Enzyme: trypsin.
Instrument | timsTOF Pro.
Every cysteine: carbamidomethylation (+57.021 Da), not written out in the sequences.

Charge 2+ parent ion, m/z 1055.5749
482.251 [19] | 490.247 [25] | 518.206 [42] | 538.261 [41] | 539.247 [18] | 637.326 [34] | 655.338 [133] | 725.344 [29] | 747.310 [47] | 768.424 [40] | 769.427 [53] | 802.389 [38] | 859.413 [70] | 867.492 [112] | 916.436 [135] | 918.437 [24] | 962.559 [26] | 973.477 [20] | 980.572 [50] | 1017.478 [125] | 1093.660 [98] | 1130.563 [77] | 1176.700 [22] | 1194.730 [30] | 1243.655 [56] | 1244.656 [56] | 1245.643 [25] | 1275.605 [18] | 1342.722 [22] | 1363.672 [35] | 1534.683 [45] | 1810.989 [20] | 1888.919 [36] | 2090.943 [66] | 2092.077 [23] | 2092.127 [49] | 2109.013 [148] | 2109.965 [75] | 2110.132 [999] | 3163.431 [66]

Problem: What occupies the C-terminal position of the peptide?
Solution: K, that is, lysine.

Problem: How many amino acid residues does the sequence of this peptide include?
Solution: Length: 20 residues.

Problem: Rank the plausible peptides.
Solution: EGIQQVLVLITGGPSQDEVK
Confidence in the match: firm, 99%

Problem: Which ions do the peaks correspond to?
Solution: y4 (490.247), y7 (802.389), y8 (859.413), y9 (916.436), y10 (1017.478), y11 (1130.563), y12 (1243.655), y13 (1342.722), y17 (1810.989), b6 (655.338), b7 (768.424), b8 (867.492), b9 (980.572), b10 (1093.660), y15-NH3^2 (769.427), b5-H2O (538.261), b5-NH3 (539.247), b6-H2O (637.326), b11-H2O (1176.700), p (2110.132), y12+i (1244.656)

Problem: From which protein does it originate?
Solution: Collagen type VI alpha 3 chain (LOC109062490, A0A8C2G8I8, Cyprinus carpio), residues 343 to 362 (not unique: other genes encoding it, 7).